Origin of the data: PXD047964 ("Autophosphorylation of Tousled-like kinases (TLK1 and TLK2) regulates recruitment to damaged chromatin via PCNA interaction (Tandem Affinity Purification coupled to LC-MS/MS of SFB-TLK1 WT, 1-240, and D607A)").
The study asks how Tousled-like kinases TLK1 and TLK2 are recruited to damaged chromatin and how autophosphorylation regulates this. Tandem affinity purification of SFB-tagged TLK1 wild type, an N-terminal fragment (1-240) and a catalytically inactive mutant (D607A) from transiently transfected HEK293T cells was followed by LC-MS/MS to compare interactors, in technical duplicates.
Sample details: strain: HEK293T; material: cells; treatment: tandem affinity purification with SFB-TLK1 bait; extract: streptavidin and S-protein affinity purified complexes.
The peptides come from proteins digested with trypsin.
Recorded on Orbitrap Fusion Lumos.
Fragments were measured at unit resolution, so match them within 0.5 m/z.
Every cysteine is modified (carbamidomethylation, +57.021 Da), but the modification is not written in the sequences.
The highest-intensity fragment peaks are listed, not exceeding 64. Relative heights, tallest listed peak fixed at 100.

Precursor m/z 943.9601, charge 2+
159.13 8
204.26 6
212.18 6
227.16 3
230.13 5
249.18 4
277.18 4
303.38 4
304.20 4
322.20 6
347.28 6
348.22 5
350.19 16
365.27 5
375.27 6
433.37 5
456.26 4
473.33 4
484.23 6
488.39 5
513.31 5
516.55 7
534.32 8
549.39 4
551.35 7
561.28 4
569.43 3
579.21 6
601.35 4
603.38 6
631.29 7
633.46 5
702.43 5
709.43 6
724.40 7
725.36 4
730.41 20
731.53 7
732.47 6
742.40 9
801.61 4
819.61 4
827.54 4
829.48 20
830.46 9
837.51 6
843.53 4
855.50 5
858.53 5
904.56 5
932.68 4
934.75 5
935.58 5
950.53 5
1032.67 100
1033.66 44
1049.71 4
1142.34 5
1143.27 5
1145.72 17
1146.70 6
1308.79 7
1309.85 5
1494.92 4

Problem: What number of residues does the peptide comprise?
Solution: Peptide length = 16 residues.

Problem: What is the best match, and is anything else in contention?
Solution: AGTYWYLPPECFVVGK (0.99)

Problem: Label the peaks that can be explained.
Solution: {"imm W": 159.13, "y2": 204.26, "b3-18": 212.18, "b3": 230.13, "y3": 303.38, "a4": 365.27, "b4-18": 375.27, "y5": 549.39, "a5": 551.35, "b5-18": 561.28, "b5": 579.21, "y6": 709.43, "b6-18": 724.40, "b6": 742.40, "a7": 827.54, "y13^2+": 829.48, "b7-18": 837.51, "b7": 855.50, "y9": 1032.67, "y9 13C": 1033.66, "b9": 1049.71, "y10": 1145.72, "y10 13C": 1146.70, "y11": 1308.79, "y11 13C": 1309.85, "y12": 1494.92}

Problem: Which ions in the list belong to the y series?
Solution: y2, y3, y5, y6, y9, y10, y11, y12 and y13.

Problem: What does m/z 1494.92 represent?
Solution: m/z 1494.92 = y12; the last 12 residues (WYLPPECFVVGK), charge 1+.

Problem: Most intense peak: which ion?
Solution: What appears at m/z 1032.67 is y9, namely the last 9 residues (PPECFVVGK), charge 1+.